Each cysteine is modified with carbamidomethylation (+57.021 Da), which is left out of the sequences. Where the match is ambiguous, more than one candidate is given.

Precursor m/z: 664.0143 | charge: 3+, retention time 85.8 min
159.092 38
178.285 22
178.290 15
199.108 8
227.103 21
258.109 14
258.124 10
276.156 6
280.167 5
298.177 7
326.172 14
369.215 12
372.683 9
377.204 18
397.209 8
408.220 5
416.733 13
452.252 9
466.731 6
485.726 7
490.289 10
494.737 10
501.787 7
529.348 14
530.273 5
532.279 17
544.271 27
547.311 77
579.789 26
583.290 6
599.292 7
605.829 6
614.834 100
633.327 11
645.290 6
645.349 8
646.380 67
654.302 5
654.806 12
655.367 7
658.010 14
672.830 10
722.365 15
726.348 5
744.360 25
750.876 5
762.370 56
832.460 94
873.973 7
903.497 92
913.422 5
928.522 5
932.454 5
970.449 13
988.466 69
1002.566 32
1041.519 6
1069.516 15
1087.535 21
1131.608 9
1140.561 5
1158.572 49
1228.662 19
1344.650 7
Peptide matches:
- PSIAYTEPEVAWVGLTEK - 0.99
Precursor error: +5.8 ppm
Bonds covered: 14 of 17
Source protein: Dihydrolipoyl dehydrogenase (lpdA, P0A9P2)
Position in protein: 348-365
Species: Escherichia coli
Stretches of unproven order: P1-I3, E17-K18
Peaks accounted for: {"159.092": "imm. W", "199.108": "int(EP-CO)", "227.103": "int(EP)", "258.124": "int(AW)", "276.156": "y2", "280.167": "b3-H2O", "298.177": "b3", "326.172": "int(PEV)", "369.215": "b4", "377.204": "y3", "397.209": "int(PEVA)", "408.220": "y7-NH3++", "416.733": "y7++", "452.252": "y8++", "490.289": "y4", "501.787": "y9++", "532.279": "b5", "547.311": "y5", "583.290": "int(PEVAW)", "605.829": "y11-H2O++", "614.834": "y11++", "633.327": "b6", "646.380": "y6", "658.010": "prec-H2O+++", "744.360": "b7-H2O", "762.370": "b7", "832.460": "y7", "903.497": "y8", "970.449": "b9-H2O", "988.466": "b9", "1002.566": "y9", "1069.516": "b10-H2O", "1087.535": "b10", "1131.608": "y10", "1140.561": "b11-H2O", "1158.572": "b11", "1228.662": "y11", "1344.650": "b12"}

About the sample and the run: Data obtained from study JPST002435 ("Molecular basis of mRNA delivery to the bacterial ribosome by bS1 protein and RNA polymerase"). Species: Escherichia coli. Experimental condition: fraction: peptide SEC fraction 8. Protease for the digest: trypsin. Acquisition: HCD on Orbitrap Fusion Lumos.